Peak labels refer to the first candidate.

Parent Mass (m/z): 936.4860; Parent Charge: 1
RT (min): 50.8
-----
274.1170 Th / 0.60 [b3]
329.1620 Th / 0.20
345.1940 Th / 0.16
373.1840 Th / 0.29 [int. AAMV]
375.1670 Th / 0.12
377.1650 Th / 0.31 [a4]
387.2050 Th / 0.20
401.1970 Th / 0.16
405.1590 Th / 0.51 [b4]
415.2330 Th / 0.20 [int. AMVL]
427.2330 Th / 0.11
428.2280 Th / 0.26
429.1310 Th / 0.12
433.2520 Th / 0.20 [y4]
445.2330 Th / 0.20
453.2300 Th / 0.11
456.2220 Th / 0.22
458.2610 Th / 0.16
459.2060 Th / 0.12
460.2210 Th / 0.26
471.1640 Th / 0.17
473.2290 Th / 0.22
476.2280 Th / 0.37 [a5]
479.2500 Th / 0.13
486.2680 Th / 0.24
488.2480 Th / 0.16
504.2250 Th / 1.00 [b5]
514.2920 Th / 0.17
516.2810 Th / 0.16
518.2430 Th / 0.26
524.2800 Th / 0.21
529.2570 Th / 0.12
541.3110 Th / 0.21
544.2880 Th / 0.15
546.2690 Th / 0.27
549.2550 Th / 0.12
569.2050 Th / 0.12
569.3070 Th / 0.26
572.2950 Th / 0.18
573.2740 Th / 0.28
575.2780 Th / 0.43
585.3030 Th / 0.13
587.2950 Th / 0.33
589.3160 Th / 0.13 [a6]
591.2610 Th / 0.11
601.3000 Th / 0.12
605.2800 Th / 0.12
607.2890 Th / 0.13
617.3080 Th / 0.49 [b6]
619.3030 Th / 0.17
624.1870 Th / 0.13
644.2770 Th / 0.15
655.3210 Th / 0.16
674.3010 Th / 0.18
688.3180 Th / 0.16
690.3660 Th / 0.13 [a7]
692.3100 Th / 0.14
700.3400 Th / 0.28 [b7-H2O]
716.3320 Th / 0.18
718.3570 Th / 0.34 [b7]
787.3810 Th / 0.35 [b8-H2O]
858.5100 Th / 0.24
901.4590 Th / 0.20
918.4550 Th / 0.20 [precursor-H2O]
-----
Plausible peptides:
- MAAMVLTSL | almost certain, 99%
Elemental formula: C40H73N9O12S2
Theoretical neutral mass: 935.4820 Da
Precursor error: -3.5 ppm
Matched intensity: 38%
Cleavages seen: 5 of 8
Protein's organism: Homo sapiens
Order not fixed by the main ion series: M1-A3, S8-L9

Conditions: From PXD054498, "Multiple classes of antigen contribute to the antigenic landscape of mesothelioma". The sample comes from Homo sapiens. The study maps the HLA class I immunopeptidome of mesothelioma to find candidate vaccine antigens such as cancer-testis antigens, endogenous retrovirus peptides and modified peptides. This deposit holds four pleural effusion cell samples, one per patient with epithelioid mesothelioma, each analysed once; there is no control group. Keep in mind that nobody digested this sample with a protease before measuring it. Data acquired on Bruker Daltonics timsTOF series.